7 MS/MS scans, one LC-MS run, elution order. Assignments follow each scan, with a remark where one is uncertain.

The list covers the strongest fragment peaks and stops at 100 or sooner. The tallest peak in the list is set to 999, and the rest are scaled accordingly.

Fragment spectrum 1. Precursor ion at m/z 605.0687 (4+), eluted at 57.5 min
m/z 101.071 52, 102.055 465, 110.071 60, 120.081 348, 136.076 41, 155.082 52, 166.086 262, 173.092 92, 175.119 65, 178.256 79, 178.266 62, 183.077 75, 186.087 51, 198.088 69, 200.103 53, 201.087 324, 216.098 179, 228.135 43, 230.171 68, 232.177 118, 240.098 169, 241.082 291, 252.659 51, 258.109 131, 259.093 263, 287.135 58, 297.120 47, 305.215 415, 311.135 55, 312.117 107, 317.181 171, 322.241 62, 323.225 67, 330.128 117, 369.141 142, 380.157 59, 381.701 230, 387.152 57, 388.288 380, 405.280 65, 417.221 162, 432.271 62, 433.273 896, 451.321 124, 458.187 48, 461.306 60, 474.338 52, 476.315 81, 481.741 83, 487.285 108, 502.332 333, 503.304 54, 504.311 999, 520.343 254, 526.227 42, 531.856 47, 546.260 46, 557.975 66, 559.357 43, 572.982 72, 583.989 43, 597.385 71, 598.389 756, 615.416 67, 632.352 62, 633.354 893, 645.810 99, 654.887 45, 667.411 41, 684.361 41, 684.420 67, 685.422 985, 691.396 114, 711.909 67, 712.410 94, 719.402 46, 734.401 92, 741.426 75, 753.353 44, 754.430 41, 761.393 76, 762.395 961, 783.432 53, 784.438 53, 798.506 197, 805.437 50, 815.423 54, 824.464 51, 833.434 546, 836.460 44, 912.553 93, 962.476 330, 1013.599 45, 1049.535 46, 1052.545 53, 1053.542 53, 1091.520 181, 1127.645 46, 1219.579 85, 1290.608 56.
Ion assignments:
101.071 → Q immonium
102.055 → E immonium
120.081 → F immonium
166.086 → y1
173.092 → internal AE-CO
183.077 → internal AE-H2O
186.087 → internal AN
198.088 → internal NT-H2O
200.103 → internal QA
201.087 → internal AE
216.098 → internal NT
228.135 → internal NL
240.098 → internal EQ-H2O
241.082 → internal EE-H2O
258.109 → internal EQ
259.093 → internal EE
287.135 → internal ANT
305.215 → tag ion
312.117 → internal AEE-H2O
330.128 → internal AEE
369.141 → internal EEQ-H2O
387.152 → internal EEQ
405.280 → a1
433.273 → b1
458.187 → internal AEEQ
476.315 → a2
487.285 → b2-NH3
502.332 → internal SK(+304.21)-H2O
504.311 → b2
520.343 → internal SK(+304.21)
598.389 → y2
633.354 → b3
667.411 → y3-H2O
685.422 → y3
734.401 → a4
762.395 → b4
798.506 → y4
805.437 → a5
815.423 → b5-H2O
833.434 → b5
912.553 → y5
962.476 → b6
1013.599 → y6
1091.520 → b7
1127.645 → y7
1219.579 → b8
1290.608 → b9
Sequences that fit:
  (+304.21)-QAEEAEEQANTNLSK(+304.21)F	99%

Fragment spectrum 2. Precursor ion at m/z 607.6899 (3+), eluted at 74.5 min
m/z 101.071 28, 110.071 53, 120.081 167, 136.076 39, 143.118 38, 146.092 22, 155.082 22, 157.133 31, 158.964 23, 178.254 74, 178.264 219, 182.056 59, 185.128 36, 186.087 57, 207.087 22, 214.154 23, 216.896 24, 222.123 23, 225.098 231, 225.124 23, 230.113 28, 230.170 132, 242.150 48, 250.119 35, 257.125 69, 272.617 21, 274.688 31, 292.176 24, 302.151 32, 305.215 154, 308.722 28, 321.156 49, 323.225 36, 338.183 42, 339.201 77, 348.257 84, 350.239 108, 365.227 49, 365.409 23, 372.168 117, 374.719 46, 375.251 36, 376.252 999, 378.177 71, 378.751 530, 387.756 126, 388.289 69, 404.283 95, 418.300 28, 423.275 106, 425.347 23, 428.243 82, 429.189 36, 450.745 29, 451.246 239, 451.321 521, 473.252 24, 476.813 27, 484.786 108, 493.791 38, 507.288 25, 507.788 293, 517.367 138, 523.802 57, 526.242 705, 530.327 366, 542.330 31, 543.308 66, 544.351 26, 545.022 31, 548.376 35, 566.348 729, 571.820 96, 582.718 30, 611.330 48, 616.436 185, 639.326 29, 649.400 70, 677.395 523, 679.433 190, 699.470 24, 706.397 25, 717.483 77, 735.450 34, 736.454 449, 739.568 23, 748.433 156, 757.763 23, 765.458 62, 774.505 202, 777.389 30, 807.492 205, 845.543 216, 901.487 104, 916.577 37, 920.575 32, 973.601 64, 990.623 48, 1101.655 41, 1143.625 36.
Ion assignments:
110.071 → H immonium
120.081 → F immonium
155.082 → internal PG
157.133 → internal LA-CO
185.128 → internal LA
225.098 → internal AH(+15.99)
242.150 → internal LAG
302.151 → internal PGF
305.215 → tag ion
338.183 → internal AH(+15.99)L
348.257 → a1
372.168 → internal FAH(+15.99)
376.252 → b1
429.189 → internal GFAH(+15.99)
451.246 → b6++
451.321 → y1
507.788 → b7++
526.242 → internal PGFAH(+15.99)
530.327 → b3
543.308 → b8++
566.348 → y2
571.820 → b9++
639.326 → internal PGFAH(+15.99)L
649.400 → a4
677.395 → b4
679.433 → y3
736.454 → y4
748.433 → b5
807.492 → y5
901.487 → b6
920.575 → y6
Sequences that fit:
  (+304.21)-APGFAH(+15.99)LAGLDK(+304.21)	90%

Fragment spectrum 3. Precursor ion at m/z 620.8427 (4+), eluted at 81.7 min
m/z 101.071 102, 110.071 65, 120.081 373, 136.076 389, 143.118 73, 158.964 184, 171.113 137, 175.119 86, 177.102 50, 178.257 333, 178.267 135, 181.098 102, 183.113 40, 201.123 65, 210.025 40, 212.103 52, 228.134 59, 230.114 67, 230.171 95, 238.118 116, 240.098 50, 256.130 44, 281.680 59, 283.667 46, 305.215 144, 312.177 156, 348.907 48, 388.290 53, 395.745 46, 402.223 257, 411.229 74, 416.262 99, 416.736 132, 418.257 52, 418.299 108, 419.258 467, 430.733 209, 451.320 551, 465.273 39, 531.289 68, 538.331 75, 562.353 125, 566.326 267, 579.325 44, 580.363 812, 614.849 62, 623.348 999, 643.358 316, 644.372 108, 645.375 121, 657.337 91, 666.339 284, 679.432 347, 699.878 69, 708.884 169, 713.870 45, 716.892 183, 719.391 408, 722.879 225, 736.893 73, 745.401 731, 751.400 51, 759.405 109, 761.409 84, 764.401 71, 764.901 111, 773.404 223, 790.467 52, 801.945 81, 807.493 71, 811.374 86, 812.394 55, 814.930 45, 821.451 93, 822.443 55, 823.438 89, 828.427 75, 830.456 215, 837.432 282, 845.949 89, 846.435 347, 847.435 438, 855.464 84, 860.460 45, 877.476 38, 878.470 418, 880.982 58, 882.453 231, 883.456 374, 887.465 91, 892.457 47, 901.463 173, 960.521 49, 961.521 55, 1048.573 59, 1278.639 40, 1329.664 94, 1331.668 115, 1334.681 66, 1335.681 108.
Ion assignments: no ion series assigned
Sequences that fit: no reliable match

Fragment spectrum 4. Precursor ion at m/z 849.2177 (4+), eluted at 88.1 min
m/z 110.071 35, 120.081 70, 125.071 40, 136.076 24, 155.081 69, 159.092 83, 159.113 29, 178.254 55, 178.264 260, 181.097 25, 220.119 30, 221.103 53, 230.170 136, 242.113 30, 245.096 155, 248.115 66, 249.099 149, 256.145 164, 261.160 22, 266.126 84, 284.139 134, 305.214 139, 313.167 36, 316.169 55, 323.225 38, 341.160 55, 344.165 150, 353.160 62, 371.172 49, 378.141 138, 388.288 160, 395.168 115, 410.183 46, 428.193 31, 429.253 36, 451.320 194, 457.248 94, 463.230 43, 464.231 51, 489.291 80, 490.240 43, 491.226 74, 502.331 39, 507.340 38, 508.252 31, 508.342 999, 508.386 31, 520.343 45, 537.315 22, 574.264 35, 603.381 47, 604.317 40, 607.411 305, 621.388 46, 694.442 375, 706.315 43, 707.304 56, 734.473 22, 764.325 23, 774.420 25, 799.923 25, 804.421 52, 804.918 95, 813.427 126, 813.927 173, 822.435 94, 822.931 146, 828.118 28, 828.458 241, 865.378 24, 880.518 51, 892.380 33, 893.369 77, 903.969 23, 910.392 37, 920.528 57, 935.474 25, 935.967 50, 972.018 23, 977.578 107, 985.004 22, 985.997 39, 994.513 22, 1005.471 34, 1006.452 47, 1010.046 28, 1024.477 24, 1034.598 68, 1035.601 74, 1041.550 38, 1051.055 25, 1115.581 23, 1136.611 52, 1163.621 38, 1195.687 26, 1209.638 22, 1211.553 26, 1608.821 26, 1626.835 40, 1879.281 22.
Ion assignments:
110.071 → H immonium
120.081 → F immonium
155.081 → internal GP
159.092 → W immonium
245.096 → internal PM(+15.99)
248.115 → b2-H2O
249.099 → b2-NH3
256.145 → internal PW-CO
261.160 → internal LF
266.126 → b2
284.139 → internal PW
305.214 → tag ion
341.160 → internal GPW
344.165 → internal PM(+15.99)V
353.160 → internal PWS-H2O
371.172 → internal PWS
378.141 → b3-NH3
395.168 → b3
428.193 → internal GPWS
451.320 → y1
457.248 → internal PM(+15.99)VL
489.291 → y6++
490.240 → b4-H2O
491.226 → b4-NH3
502.331 → internal SK(+304.21)-H2O
508.252 → b4
508.342 → y2
520.343 → internal SK(+304.21)
603.381 → internal TSK(+304.21)-H2O
604.317 → internal PM(+15.99)VLF
607.411 → y3
621.388 → internal TSK(+304.21)
694.442 → y4
706.315 → b6-H2O
707.304 → b6-NH3
734.473 → internal ITSK(+304.21)
764.325 → b7-NH3
813.427 → b12-H2O++
813.927 → b12-NH3++
822.435 → b12++
822.931 → b12++ M+1
880.518 → y5
892.380 → b8-H2O
893.369 → b8-NH3
910.392 → b8
935.474 → b14-H2O++
935.967 → b14-NH3++
977.578 → y6
985.004 → b15-H2O++
1005.471 → b9-H2O
1006.452 → b9-NH3
1034.598 → y7
1035.601 → y7 M+1
1041.550 → b16-H2O++
1115.581 → b17-NH3++
1211.553 → b11
1626.835 → b12-NH3
Sequences that fit:
  QHEITDGEITSK(+304.21)PM(+15.99)VLFLGPWSVGK(+304.21)	90%
  QHEITDGEITSK(+304.21)P(+15.99)MVLFLGPWSVGK(+304.21)	10%

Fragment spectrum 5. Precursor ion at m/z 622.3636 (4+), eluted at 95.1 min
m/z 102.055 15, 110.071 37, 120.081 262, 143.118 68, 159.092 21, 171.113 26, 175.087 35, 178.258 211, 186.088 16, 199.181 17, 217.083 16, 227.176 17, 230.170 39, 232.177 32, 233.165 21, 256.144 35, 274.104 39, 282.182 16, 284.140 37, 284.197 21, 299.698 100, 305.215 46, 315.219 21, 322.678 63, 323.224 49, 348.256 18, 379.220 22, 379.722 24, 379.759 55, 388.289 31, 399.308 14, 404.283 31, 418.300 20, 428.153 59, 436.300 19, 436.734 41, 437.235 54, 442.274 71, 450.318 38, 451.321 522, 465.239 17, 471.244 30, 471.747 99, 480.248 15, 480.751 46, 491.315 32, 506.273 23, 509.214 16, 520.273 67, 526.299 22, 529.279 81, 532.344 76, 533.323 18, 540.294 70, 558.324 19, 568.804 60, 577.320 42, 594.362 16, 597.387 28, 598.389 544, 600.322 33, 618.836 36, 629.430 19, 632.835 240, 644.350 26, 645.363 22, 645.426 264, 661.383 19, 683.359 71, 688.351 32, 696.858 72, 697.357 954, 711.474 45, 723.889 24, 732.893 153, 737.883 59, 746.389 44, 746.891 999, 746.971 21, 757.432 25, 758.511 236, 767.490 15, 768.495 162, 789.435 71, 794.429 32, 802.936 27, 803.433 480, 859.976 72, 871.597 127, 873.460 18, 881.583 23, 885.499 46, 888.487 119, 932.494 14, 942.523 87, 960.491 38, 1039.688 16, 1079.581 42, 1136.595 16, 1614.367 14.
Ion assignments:
102.055 → E immonium
110.071 → H immonium
120.081 → F immonium
143.118 → internal IG-CO
171.113 → internal IG
186.088 → internal GQ
199.181 → internal LI-CO
227.176 → internal LI
284.197 → internal LIG
299.698 → y2++
305.215 → tag ion
404.283 → b1
451.321 → y1
533.323 → b2
540.294 → b8++
558.324 → y13+++
568.804 → b9++
598.389 → y2
632.835 → b10++
688.351 → b11-H2O++
697.357 → b11++
711.474 → y3
737.883 → b12-H2O++
746.891 → b12++
768.495 → y4
794.429 → b13-H2O++
803.433 → b13++
859.976 → b14++
881.583 → y5
885.499 → b6
888.487 → b15++
942.523 → b7
1079.581 → b8
1136.595 → b9
Sequences that fit:
  (+304.21)-VEAD(-18.01)LAGHGQEVLIGLFK(+304.21)	80%
  (+304.21)-VE(-18.01)ADLAGHGQEVLIGLFK(+304.21)	5%

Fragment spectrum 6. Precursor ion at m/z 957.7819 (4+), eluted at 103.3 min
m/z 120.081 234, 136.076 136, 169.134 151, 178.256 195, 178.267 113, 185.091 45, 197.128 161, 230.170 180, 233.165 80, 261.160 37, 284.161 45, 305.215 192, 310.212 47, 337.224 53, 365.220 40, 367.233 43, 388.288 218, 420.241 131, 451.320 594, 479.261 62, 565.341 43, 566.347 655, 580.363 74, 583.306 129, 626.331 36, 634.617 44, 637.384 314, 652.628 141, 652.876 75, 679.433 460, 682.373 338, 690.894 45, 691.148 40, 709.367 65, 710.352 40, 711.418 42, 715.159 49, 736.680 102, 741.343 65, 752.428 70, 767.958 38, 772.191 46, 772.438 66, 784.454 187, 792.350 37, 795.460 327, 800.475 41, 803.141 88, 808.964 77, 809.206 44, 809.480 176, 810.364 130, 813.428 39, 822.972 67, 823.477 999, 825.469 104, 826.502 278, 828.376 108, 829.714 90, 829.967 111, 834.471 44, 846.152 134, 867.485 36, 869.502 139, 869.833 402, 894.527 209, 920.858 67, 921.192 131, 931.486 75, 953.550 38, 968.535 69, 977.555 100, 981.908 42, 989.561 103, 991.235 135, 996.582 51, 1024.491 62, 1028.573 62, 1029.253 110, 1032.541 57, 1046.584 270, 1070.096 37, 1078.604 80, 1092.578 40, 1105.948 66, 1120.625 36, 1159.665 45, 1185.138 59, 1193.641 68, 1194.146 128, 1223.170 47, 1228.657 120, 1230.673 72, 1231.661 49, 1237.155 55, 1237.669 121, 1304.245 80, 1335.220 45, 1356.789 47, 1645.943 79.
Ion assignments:
120.081 → F immonium
136.076 → Y immonium
169.134 → internal PV-CO
185.091 → internal SP
197.128 → internal PV
233.165 → internal FI-CO
261.160 → internal FI
284.161 → internal SPV
305.215 → tag ion
310.212 → internal PVI
367.233 → internal PVIG
420.241 → b1
451.320 → y1
566.347 → y2
583.306 → b2
679.433 → y3
682.373 → b3
752.428 → internal TW(+31.99)K(+304.21)
795.460 → b4
809.480 → y4-NH3
823.477 → b8++
826.502 → y4
894.527 → b5
977.555 → b11++
989.561 → y5
1028.573 → y6-H2O
1046.584 → y6
1078.604 → b13++
1159.665 → y7
1185.138 → b15-NH3++
1193.641 → b15++
1194.146 → b15++ M+1
1228.657 → b16-NH3++
1237.155 → b16++
1335.220 → b18++
1645.943 → b8
Sequences that fit:
  (+304.21)-DYVIVTW(+31.99)K(+304.21)PPNTTTESPVIGYFIDK(+304.21)	90%

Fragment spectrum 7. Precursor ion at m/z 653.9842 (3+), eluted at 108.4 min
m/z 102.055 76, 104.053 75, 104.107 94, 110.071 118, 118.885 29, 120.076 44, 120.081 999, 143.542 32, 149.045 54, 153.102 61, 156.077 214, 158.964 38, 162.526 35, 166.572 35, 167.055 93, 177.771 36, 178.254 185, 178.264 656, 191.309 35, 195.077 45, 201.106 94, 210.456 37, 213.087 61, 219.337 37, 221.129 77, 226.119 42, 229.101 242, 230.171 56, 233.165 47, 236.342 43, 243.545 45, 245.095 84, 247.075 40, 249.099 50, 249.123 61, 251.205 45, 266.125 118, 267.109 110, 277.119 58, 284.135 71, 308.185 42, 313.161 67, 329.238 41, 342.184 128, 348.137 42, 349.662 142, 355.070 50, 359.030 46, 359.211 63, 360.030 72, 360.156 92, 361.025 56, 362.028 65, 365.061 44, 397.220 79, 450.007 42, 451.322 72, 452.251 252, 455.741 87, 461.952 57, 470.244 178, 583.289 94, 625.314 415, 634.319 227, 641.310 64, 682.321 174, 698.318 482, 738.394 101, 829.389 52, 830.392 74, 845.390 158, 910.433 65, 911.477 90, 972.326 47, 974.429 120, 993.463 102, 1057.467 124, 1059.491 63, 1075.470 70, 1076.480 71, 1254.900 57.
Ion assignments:
102.055 → E immonium
104.053 → M immonium
110.071 → H immonium
120.081 → F immonium
156.077 → y1
201.106 → internal PM-CO
221.129 → internal TF-CO
229.101 → internal PM
247.075 → internal MD
249.123 → internal TF
266.125 → y2-H2O
267.109 → y2-NH3
277.119 → internal FE
284.135 → y2
313.161 → y5++
342.184 → internal LPM
397.220 → y3
452.251 → b1
470.244 → internal PMLQ
583.289 → b2
625.314 → y5
634.319 → b3-CH4SO
698.318 → b3
738.394 → y6
845.390 → b4
910.433 → b5-CH4SO
974.429 → b5
1057.467 → b6-H2O
1075.470 → b6
1076.480 → b6 M+1
Sequences that fit:
  (+304.21)-M(+15.99)MDFETFLPMLQH	95%

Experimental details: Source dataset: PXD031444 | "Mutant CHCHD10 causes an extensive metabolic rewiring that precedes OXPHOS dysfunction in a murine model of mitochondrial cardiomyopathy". Species of origin: Mus musculus. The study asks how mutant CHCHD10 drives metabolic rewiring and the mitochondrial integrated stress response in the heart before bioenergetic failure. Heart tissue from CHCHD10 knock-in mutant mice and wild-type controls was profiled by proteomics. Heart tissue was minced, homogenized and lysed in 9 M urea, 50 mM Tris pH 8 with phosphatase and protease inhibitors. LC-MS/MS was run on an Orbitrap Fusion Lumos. Cleavage enzyme: trypsin. Instrument: Orbitrap Fusion Lumos (fragmentation by HCD).